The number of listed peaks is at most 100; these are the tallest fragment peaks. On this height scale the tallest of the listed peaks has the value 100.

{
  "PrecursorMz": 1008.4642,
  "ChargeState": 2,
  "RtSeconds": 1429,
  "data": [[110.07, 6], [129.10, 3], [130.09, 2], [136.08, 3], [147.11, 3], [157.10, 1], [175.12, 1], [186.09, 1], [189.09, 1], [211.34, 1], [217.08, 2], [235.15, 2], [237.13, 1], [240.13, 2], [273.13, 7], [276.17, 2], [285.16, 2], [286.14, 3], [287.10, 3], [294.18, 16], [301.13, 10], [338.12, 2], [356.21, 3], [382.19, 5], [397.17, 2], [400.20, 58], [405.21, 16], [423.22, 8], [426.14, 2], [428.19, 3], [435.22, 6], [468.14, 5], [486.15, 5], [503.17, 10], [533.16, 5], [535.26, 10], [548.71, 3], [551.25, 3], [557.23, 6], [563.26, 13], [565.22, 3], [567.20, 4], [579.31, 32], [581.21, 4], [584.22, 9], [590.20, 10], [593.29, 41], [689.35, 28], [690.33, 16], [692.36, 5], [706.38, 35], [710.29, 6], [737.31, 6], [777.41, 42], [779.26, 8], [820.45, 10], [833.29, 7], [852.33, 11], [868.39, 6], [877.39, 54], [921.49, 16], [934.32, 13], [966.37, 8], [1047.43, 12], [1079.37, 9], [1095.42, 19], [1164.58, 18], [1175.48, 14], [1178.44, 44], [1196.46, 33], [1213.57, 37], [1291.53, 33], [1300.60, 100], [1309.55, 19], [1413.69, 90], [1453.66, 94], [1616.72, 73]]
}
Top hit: YVHYC(+71.04)DNETIQGVEFK - high
Elemental formula: C90H130N22O29S; Mass error: +2.2 ppm; Share of listed intensity explained: 56%; Bond coverage: 13 of 15; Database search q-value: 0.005; Neutral mass: 2014.914 Da
Identified fragments: 110.07 [Imm-H], 129.10 [y1-H2O], 130.09 [y1-NH3], 136.08 [Imm-Y], 147.11 [y1], 157.10 [internal GV], 186.09 [internal QG], 235.15 [a2], 237.13 [internal VH], 273.13 [internal HY-CO], 276.17 [y2-H2O], 285.16 [internal QGV], 286.14 [internal GVE], 294.18 [y2], 301.13 [internal HY], 338.12 [internal YC(+71.04)], 382.19 [b3-H2O], 400.20 [b3], 405.21 [y3-H2O], 423.22 [y3], 533.16 [internal C(+71.04)DNE], 535.26 [a4], 563.26 [b4], 579.31 [y5], 590.20 [internal HYC(+71.04)D], 710.29 [b11-H2O^2+], 737.31 [b5], 820.45 [y7], 852.33 [b6], 868.39 [y14-H2O^2+], 877.39 [y14^2+], 921.49 [y8], 966.37 [b7], 1095.42 [b8], 1164.58 [y10], 1178.44 [b9-H2O], 1196.46 [b9], 1291.53 [b10-H2O], 1309.55 [b10], 1453.66 [y12], 1616.72 [y13]

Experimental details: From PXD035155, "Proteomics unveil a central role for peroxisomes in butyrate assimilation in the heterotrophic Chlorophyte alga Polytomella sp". Organism(s): Polytomella sp. SAG 198.80. Sample conditions: strain: SAG 198.80; material: cells; medium: HBP medium with butyrate (1 gC/L); time: exponential growth phase. The digest was prepared with trypsin. Analysis was carried out on Q Exactive HF.